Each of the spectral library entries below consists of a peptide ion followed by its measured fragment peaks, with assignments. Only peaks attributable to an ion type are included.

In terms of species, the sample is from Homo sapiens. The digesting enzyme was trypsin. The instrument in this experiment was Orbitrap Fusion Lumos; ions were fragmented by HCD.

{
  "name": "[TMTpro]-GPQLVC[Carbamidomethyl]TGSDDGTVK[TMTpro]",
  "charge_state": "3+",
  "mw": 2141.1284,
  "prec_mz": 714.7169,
  "masses": [159.076, 305.215, 362.236, 451.320, 550.389, 559.352, 587.347, 651.437, 672.437, 690.446, 700.431, 708.458, 771.502, 799.500, 805.476, 823.484, 920.498, 938.514, 959.531, 1025.543, 1060.578, 1064.553, 1082.566, 1117.610, 1183.616, 1343.644],
  "heights": [0.046, 0.040, 0.159, 1.000, 0.551, 0.044, 0.891, 0.117, 0.171, 0.067, 0.887, 0.290, 0.060, 0.796, 0.064, 0.138, 0.051, 0.058, 0.163, 0.086, 0.097, 0.047, 0.066, 0.053, 0.049, 0.065],
  "label": ["internal TG", "whole tag", "b1", "y1", "y2", "a3", "b3", "y3", "a4", "y4-H2O", "b4", "y4", "a5", "b5", "y5-H2O", "y5", "y6-H2O", "y6", "b6", "y7", "b7", "y8-H2O", "y8", "b8", "y9", "y10"]
}
P(correct): 99%

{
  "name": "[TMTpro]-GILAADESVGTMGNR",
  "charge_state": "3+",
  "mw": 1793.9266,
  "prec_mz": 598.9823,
  "masses": [157.097, 175.119, 187.071, 217.082, 245.077, 258.108, 305.214, 316.114, 329.156, 346.183, 362.236, 447.325, 475.320, 477.223, 578.271, 588.404, 617.282, 618.267, 635.293, 659.441, 730.478, 734.360, 803.382, 821.393, 845.505, 932.423, 950.435, 974.550, 1043.569, 1047.452, 1061.579, 1065.462, 1136.500],
  "heights": [0.050, 0.131, 0.058, 0.042, 0.136, 0.147, 0.036, 0.056, 0.053, 0.122, 0.100, 0.056, 0.399, 0.113, 0.108, 0.762, 0.098, 0.058, 1.000, 0.589, 0.331, 0.265, 0.054, 0.274, 0.295, 0.057, 0.129, 0.067, 0.222, 0.040, 0.058, 0.081, 0.042],
  "label": ["internal VG", "y1", "internal AD", "internal ES", "internal DE", "internal AAD", "whole tag", "internal ADE", "y3-NH3", "y3", "b1", "a2", "b2", "y4", "y5", "b3", "y6-H2O", "y6-NH3", "y6", "b4", "b5", "y7", "y8-H2O", "y8", "b6", "y9-H2O", "y9", "b7", "b8-H2O", "y10-H2O", "b8", "y10", "y11"]
}
P(correct): 99%

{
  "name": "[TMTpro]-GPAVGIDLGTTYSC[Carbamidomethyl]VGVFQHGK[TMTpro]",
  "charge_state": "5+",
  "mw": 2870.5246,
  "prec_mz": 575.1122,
  "masses": [110.071, 120.081, 136.076, 143.118, 171.113, 201.123, 229.118, 248.070, 276.134, 286.140, 323.204, 362.236, 378.720, 385.208, 451.320, 460.768, 502.332, 508.342, 510.302, 530.326, 538.812, 588.347, 601.399, 629.394, 645.401, 668.361, 686.416, 711.878, 773.458, 793.409, 799.500, 843.933, 844.434, 913.963, 914.526, 920.527, 922.968, 923.469, 1076.616],
  "heights": [0.055, 0.090, 0.289, 0.158, 0.063, 0.174, 0.089, 0.048, 0.070, 0.312, 0.208, 0.275, 0.079, 0.062, 0.174, 0.154, 0.157, 0.482, 0.054, 1.000, 0.586, 0.237, 0.083, 0.436, 0.363, 0.184, 0.736, 0.374, 0.058, 0.155, 0.080, 0.066, 0.080, 0.048, 0.256, 0.148, 0.067, 0.099, 0.079],
  "label": ["immonium H", "immonium F", "immonium Y", "internal AV-CO", "internal AV", "internal ID-CO", "internal ID", "internal SC[Carbamidomethyl]", "internal FQ", "internal GID", "y3²⁺", "b1", "y4-NH3²⁺", "internal VGID", "y1", "y5²⁺", "a3", "y2", "y6²⁺", "b3", "y7²⁺", "y8²⁺", "a4", "b4", "y3", "y9²⁺", "b5", "y10²⁺", "y4", "y11²⁺", "b6", "y12²⁺", "y12²⁺ 13C", "y14-H2O²⁺", "b7", "y5", "y14²⁺", "y14²⁺ 13C", "y7"]
}
P(correct): 99%